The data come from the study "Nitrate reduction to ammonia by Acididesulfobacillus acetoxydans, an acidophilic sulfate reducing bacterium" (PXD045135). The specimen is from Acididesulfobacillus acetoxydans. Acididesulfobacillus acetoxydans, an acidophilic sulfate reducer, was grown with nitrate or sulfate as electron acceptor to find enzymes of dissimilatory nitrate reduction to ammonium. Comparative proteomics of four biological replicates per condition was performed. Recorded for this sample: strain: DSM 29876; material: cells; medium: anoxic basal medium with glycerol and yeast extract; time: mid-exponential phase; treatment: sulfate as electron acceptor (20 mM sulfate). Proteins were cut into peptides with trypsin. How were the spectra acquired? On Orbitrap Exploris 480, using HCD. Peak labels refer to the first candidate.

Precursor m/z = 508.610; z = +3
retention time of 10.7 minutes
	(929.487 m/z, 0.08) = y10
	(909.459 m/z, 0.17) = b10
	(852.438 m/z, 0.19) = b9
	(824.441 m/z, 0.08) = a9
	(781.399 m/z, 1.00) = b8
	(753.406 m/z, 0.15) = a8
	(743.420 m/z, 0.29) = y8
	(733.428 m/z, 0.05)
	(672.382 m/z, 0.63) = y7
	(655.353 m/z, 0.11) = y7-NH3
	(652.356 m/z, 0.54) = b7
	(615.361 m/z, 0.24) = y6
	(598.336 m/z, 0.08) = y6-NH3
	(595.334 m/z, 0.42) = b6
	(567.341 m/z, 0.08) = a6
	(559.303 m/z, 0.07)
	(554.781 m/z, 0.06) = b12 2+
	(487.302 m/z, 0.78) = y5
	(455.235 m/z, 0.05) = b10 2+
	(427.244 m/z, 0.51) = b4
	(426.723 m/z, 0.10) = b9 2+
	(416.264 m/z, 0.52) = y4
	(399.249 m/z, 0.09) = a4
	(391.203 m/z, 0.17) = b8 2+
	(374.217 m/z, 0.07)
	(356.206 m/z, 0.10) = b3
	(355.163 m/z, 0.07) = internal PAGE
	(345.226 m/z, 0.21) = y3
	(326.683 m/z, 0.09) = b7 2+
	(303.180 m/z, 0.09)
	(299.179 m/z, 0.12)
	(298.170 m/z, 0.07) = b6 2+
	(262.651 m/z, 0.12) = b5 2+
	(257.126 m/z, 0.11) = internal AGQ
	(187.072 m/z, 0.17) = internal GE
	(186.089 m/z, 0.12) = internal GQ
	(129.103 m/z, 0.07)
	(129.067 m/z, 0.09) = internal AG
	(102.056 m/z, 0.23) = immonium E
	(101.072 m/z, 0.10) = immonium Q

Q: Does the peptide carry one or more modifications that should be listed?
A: No, none to report.

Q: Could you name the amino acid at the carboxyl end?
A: Leucine or isoleucine, symbol L/I.

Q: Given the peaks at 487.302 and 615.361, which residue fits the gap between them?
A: The residue mass of glutamine (Q) is 128.059, which matches the gap of 128.059.

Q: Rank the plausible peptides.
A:
#1 RAQAPAGEAGQAAGRI: very high

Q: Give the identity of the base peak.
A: At m/z 781.399 the ion is b8, which denotes the first 8 residues (RAQAPAGE), charge 1+.

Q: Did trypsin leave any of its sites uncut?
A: Yes, 2; the enzyme did not cut after R1 and R15.

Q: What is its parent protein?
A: ATPase associated with various cellular activities AAA 5 (DEACI_0222, A0A8S0X701), residues 300 to 315.

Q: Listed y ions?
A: y3, y4, y5, y6, y7, y8 and y10.